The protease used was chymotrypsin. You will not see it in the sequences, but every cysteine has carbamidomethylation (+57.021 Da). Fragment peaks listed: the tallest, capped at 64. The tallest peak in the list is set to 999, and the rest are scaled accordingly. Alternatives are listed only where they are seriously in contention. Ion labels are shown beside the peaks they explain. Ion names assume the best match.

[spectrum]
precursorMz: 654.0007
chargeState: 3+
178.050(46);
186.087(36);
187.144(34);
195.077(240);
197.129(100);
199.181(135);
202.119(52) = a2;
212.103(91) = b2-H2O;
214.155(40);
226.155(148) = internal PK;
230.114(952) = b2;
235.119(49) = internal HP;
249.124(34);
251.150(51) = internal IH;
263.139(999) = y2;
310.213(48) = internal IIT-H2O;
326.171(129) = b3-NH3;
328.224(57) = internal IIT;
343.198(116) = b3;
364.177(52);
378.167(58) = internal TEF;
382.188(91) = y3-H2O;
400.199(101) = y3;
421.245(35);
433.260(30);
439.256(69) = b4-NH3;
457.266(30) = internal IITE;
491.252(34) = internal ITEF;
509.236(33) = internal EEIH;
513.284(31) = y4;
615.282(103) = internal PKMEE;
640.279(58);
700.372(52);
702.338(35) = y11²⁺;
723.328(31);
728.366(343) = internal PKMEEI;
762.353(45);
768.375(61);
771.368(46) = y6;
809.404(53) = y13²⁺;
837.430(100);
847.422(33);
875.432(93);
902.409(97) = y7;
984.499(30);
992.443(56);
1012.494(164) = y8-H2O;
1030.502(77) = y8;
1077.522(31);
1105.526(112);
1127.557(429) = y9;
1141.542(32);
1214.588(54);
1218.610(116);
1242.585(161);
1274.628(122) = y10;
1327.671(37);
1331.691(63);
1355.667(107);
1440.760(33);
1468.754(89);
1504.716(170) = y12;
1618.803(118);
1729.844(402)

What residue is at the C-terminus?
Phenylalanine (F).

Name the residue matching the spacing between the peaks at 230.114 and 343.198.
The gap is 113.084, which matches leucine or isoleucine (L/I), residue mass 113.084.

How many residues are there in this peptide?
Number of residues: 16.

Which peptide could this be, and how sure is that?
TQIITEFPKMEEIHPF (0.99)

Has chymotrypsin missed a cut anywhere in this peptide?
Zero.